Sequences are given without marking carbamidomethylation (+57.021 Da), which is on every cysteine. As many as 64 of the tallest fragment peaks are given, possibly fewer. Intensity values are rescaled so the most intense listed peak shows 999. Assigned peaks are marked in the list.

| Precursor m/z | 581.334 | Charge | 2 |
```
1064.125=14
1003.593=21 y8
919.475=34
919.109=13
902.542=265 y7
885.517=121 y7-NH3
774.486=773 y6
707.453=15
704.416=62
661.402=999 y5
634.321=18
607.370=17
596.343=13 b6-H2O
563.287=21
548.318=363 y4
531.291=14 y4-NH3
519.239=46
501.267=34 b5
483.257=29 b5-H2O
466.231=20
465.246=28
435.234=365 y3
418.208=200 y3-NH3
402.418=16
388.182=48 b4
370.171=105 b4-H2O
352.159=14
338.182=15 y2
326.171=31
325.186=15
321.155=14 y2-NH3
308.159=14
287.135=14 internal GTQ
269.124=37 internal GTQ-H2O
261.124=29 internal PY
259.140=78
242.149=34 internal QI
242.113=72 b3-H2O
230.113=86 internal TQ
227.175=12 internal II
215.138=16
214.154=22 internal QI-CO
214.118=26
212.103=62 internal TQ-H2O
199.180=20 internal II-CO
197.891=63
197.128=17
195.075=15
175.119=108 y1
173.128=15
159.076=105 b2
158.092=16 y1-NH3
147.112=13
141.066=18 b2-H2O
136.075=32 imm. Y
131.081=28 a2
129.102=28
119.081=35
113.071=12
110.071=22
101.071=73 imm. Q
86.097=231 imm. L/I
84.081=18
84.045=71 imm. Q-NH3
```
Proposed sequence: TGTQIILPYR (99%)
PTMs: none
Calculated monoisotopic mass: 1160.6554 Da
Bonds covered: 8 of 9

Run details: Source organism: Schistosoma mansoni. Conditions of this sample: material: esophageal fragment of adult worm; time: adult, 45 days after mouse infection. Proteolysis was carried out with trypsin. Acquisition was done on Q Exactive HF.